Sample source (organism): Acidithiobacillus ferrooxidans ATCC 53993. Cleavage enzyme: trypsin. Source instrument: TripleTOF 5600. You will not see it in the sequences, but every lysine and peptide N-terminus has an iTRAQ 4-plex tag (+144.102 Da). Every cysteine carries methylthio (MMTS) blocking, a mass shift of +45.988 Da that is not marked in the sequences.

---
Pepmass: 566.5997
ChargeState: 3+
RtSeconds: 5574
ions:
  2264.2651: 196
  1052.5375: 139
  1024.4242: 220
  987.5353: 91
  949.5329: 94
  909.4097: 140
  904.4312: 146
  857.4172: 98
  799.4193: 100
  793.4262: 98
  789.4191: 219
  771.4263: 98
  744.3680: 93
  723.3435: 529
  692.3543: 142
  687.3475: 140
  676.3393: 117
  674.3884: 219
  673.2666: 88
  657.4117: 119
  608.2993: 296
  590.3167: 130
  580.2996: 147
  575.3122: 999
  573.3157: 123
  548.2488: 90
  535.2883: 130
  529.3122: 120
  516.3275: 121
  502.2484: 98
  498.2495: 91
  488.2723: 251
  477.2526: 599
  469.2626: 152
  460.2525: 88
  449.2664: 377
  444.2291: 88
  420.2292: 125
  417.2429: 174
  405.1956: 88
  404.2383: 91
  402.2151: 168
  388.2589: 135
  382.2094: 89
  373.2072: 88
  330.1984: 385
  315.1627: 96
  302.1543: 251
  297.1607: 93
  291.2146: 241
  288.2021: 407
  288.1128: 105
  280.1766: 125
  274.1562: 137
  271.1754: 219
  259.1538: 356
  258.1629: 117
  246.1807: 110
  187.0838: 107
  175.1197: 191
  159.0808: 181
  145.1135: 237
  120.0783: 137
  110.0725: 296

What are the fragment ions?
175.1197: y(1)
288.2021: y(2)
417.2429: y(3)
575.3122: y(5)
674.3884: y(6)
789.4191: y(7)
904.4312: y(8)
259.1538: b(1)
477.2526: b(3)
608.2993: b(4)
1024.4242: b(8)
271.1754: y(2)-NH3
449.2664: a(3)
120.0783: immonium F

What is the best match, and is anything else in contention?
NAFMDADDVSAEIR
Confidence: 99%
Runners-up: nothing close

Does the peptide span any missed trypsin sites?
Missed sites: 0.